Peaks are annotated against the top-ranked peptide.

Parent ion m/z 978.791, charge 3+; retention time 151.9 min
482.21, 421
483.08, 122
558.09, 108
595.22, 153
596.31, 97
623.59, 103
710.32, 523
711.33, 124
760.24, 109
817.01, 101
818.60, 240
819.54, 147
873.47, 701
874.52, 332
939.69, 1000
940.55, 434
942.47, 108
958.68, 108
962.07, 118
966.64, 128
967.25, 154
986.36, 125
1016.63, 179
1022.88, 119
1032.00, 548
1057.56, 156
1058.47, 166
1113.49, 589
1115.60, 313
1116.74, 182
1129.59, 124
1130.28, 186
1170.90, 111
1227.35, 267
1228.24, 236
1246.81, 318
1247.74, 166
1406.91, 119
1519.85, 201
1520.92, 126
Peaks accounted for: b14 2+ = 939.69, y6 = 873.47, b17 2+ = 1113.49, y5 = 710.32, y3 = 482.21, y6 iso1 = 874.52, y20 2+ or b9 = 1246.81, b8 = 1115.60, b19 2+ = 1227.35, b11 = 1519.85, b8 iso1 = 1116.74, b7 = 1016.63, y8 = 1057.56, y4 = 595.22, b11 iso1 = 1520.92, y5 iso1 = 711.33, y3 iso1 = 483.08, b18 2+ = 1170.90, b11 2+ = 760.24
Proposed peptide: [+229.1629]-LVENSDEVMC[+57.0215]IDNEALYDIC[+57.0215]FR [firm]
Elemental formula: C122[13C]4H197N30[15N]O43S3 | Cleavages seen: 8 of 21 | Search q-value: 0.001

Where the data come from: Organism(s): Paratrimastix pyriformis. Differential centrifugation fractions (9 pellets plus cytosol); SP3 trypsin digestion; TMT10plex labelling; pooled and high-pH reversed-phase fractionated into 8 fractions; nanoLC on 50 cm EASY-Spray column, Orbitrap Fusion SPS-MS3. Sample conditions: material: cells; tmt channels: differential centrifugation subcellular fractions (LOPIT). Digestion of the proteins employed trypsin. How were the spectra acquired? On Orbitrap Fusion, using CID. Expect fragment mass errors of up to 0.5 m/z.